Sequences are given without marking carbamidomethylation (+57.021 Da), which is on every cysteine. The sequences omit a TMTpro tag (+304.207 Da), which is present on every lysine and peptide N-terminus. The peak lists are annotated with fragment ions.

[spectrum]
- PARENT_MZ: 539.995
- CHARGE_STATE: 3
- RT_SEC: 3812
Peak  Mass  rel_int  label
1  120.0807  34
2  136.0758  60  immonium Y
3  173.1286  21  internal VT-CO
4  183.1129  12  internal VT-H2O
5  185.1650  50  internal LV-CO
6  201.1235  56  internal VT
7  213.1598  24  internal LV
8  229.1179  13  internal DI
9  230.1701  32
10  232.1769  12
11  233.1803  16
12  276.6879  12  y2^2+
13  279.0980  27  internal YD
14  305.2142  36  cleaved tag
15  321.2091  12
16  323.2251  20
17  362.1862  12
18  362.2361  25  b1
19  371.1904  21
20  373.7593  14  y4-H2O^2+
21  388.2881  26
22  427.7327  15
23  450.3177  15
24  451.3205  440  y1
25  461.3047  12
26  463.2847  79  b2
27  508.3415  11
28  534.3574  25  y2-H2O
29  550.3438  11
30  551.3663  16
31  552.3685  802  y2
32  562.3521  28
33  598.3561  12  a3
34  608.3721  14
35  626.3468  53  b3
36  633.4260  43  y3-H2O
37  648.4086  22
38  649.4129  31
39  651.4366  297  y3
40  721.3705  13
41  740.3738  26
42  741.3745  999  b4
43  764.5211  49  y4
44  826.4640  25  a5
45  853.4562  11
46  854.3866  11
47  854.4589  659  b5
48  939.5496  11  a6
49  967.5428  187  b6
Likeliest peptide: GTYDILVTK (almost certain)
PTMs: only the fixed ones; Calculated mass: 1616.9635 Da; Share of listed intensity explained: 91%; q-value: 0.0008

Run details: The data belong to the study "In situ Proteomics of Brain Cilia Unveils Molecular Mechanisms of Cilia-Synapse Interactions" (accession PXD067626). In terms of species, the sample is from Mus musculus. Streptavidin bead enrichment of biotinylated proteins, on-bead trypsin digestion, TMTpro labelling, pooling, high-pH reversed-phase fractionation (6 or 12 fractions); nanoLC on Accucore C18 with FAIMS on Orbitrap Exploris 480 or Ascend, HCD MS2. Cleaved with trypsin. The fragments were produced by HCD.